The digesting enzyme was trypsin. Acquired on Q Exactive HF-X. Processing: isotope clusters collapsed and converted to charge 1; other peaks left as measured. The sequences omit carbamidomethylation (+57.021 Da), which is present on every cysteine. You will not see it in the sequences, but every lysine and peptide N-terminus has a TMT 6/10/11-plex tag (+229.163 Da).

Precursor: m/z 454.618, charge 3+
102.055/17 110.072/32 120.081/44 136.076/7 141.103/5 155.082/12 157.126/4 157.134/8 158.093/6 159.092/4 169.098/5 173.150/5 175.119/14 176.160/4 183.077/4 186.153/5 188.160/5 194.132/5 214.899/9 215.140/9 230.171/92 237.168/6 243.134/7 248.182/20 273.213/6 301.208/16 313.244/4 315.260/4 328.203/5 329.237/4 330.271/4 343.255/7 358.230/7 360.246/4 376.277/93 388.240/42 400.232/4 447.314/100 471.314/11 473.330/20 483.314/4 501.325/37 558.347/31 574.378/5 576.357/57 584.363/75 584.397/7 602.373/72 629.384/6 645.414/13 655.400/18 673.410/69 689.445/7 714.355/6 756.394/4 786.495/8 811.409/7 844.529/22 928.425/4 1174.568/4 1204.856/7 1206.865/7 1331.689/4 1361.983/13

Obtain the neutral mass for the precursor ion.
Neutral mass: 1360.832 Da; formula: (m/z − 1.00728) × 3.

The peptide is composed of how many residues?
It contains 9 residues.

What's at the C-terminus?
Lysine [K].

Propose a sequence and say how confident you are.
ASITALEAK - 99%

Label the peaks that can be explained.
102.055 imm. E | 215.140 int IT | 230.171 tag ion | 243.134 int LE | 273.213 a1 | 301.208 b1 | 360.246 a2 | 376.277 y1 | 388.240 b2 | 447.314 y2 | 473.330 a3 | 483.314 b3-H2O | 501.325 b3 | 558.347 y3-H2O | 574.378 a4 | 576.357 y3 | 584.363 b4-H2O | 602.373 b4 | 645.414 a5 | 655.400 b5-H2O | 673.410 b5 | 689.445 y4 | 786.495 b6

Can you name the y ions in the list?
y1, y2, y3 and y4.

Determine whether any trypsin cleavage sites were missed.
Zero.

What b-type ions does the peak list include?
b1, b2, b3, b4, b5 and b6.

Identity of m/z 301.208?
m/z: 301.208 | Ion: b1 | Description: the first residue (A), charge 1+